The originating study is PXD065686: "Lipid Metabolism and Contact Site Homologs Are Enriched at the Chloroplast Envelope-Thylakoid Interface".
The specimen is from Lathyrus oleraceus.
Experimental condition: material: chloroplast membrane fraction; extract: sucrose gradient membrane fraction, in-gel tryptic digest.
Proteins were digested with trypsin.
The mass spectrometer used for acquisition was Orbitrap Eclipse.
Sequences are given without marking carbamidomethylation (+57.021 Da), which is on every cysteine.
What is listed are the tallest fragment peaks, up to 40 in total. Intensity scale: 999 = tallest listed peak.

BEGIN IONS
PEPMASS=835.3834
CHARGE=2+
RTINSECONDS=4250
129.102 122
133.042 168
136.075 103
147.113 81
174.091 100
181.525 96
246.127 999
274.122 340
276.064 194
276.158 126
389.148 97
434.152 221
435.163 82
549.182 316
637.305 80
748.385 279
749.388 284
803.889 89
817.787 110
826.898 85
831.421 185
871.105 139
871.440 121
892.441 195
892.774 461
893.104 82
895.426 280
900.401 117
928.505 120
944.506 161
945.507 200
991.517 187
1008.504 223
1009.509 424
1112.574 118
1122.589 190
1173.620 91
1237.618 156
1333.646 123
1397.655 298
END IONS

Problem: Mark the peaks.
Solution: 147.113 = y1 | 276.158 = y2 | 748.385 = y7 | 895.426 = y8 | 1008.504 = y9 | 274.122 = b2 | 434.152 = b3 | 549.182 = b4 | 129.102 = y1-18 | 831.421 = y8-64 | 944.506 = y9-64 | 133.042 = a1 | 246.127 = a2 | 389.148 = int. LCD

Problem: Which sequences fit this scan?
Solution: CLCDILM[+15.9949]GNSTIEK
Estimated probability: 0.99

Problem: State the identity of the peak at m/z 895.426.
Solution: The annotation at m/z 895.426 is y8, which stands for the last 8 residues (MGNSTIEK), charge 1+.